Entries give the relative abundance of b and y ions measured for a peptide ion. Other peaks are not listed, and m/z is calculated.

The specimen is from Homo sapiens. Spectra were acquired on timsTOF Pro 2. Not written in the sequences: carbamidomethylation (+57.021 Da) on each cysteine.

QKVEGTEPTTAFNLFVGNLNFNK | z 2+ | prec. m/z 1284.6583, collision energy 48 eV
485.272	19	b4
522.267	50	y4
542.293	100	b5
806.416	79	y7
905.484	23	y8
1426.748	19	y12

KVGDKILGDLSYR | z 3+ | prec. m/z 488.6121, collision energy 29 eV
400.219	56	b4
425.214	58	y3
528.314	60	b5
538.298	47	y4
641.398	73	b6
653.325	53	y5
710.347	100	y6
823.431	24	y7
936.515	71	y8

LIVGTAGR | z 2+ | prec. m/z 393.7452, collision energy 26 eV
232.140	60	y2
303.178	31	y3
404.225	28	y4
461.247	65	y5
560.315	100	y6
673.399	40	y7

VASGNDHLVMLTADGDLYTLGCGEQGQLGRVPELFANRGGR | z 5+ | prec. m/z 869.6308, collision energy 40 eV
389.209	28	y7(2+)
445.751	100	y8(2+)
512.748	26	b10(2+)
558.799	39	y10(2+)
559.306	40	y5
569.290	10	b11(2+)
608.333	41	y11(2+)
619.814	49	b12(2+)
630.343	26	y6
712.846	62	b14(2+)
741.356	11	b15(2+)
777.411	28	y7
794.379	22	b8
798.870	51	b16(2+)
855.412	39	b17(2+)
863.977	20	y16(2+)
893.448	61	b9
928.006	74	y17(2+)
1024.488	32	b10
1101.053	54	y20(2+)
1116.591	31	y10
1129.564	9	y21(2+)
1137.572	10	b11
1238.620	50	b12
1309.597	9	b25(2+)
1309.657	20	b13
1318.161	9	y24(2+)
1424.684	39	b14
1481.705	11	b15
1596.732	10	b16

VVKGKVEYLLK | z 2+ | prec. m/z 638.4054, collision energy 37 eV
260.197	83	y2
327.239	66	b3
384.261	53	b4
536.344	16	y4
611.424	75	b6
665.387	56	y5
764.455	36	y6
892.550	17	y7
949.572	100	y8
1016.614	44	b9
1077.667	20	y9
1176.735	75	y10

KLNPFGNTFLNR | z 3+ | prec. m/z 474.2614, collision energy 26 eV
275.161	20	y4(2+)
289.162	23	y2
329.190	35	b6(2+)
356.229	16	b3
402.246	100	y3
453.282	36	b4
549.314	34	y4
600.350	13	b5
650.362	40	y5
657.372	35	b6
764.405	7	y6
771.415	17	b7
821.426	32	y7
968.495	6	y8
1019.531	14	b9

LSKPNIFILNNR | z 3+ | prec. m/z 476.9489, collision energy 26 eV
403.205	30	y3
516.289	17	y4
540.314	46	b5
550.814	83	y9(2+)
614.862	48	y10(2+)
629.373	100	y5
653.398	45	b6
658.378	48	y11(2+)
776.441	25	y6
913.551	60	b8
1100.621	52	y9

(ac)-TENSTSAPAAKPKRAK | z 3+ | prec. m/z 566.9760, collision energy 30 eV
364.250	24	y6(2+)
399.769	59	y7(2+)
483.814	100	y9(2+)
519.333	70	y10(2+)
562.849	45	y11(2+)
599.399	70	y5
613.372	20	y12(2+)
656.888	21	y13(2+)
713.910	33	y14(2+)
727.494	11	y6
778.431	19	y15(2+)
798.531	39	y7
966.621	19	y9
1124.690	10	y11

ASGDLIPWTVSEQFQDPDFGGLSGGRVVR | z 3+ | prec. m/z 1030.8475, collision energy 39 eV
322.204	14	y6(2+)
331.125	12	b4
444.209	40	b5
557.293	100	b6
654.346	22	b7
840.425	14	b8
917.963	14	y17(2+)
941.473	15	b9
1026.001	23	y19(2+)
1075.535	33	y20(2+)
1126.059	7	y21(2+)
1127.573	6	b11
1219.098	29	y22(2+)
1267.625	48	y23(2+)
1324.167	13	y24(2+)
1380.709	6	y25(2+)